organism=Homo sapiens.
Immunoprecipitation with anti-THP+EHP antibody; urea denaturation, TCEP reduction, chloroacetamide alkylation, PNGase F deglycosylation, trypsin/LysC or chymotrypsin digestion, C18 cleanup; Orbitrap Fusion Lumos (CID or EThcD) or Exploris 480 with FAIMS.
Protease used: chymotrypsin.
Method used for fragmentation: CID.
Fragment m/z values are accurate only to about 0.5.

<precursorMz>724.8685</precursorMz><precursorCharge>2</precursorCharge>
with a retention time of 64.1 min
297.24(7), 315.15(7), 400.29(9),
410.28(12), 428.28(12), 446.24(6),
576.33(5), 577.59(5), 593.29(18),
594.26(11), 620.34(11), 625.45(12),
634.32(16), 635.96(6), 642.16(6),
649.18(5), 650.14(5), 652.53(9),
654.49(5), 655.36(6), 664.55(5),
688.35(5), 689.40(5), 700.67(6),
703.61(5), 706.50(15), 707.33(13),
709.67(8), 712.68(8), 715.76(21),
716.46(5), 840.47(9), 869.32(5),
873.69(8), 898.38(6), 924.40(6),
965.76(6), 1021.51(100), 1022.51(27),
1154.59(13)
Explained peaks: 1021.51 is y9, 1022.51 is y9 13C, 715.76 is precursor-18^2, 634.32 is b13^2, 1154.59 is b12, 410.28 is b5-18, 625.45 is b13-18^2, 428.28 is b5, 400.29 is a5, 297.24 is b4-18, 315.15 is b4, 898.38 is b9, 924.40 is y8, 654.49 is b7
Best hit: IGGSIPEEDAGKLY, probability 0.99
PTMs: none; Elemental formula: C64H101N15O23; Calculated mass: 1447.7195 Da; Precursor mass error: +2.1 ppm; Share of listed intensity explained: 56%; Cleavages seen: 7 of 13; Source protein: Omega-amidase NIT2 (NIT2, Q9NQR4); Location: 81-94; Organism: Homo sapiens